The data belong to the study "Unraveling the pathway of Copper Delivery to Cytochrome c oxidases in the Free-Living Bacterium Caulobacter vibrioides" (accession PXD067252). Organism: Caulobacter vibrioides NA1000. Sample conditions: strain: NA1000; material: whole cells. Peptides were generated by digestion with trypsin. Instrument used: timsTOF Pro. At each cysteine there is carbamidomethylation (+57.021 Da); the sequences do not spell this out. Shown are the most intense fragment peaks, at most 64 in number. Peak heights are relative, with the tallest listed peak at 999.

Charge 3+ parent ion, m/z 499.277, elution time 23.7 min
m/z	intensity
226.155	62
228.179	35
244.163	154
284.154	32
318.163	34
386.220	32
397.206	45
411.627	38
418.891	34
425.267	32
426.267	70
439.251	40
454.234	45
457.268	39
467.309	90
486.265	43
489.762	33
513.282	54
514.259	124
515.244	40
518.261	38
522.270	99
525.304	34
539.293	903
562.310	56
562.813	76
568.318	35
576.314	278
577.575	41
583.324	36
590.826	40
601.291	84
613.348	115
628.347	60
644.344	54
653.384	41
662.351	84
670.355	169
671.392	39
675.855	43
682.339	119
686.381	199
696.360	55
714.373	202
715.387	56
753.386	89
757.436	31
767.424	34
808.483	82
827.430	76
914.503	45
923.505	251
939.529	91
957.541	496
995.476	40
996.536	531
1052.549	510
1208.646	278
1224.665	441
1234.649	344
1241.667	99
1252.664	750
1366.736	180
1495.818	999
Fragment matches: y(2)-H2O (226.155) | a(2) (228.179) | y(2) (244.163) | PADL internal (397.206) | y(4)-H2O (426.267) | LRDE internal (514.259) | b(9)-NH3^2 (518.261) | b(5)-NH3 (522.270) | b(5) (539.293) | b(10)^2 (576.314) | y(12)^2 (670.355) | b(7) (808.483) | y(7)-NH3 (827.430) | b(8) (923.505) | y(8)-H2O (939.529) | y(8) (957.541) | b(9) (1052.549) | a(11) (1224.665) | b(11)-H2O (1234.649) | b(11) (1252.664) | precursor (1495.818)
Interpretation: RVPADLRDEVTPK, probability 0.99
Molecular formula: C64H110N20O21; Monoisotopic mass: 1494.8154 Da; Explained intensity: 64%; Backbone bonds with an ion: 7 of 12; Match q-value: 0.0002; Organism: Caulobacter vibrioides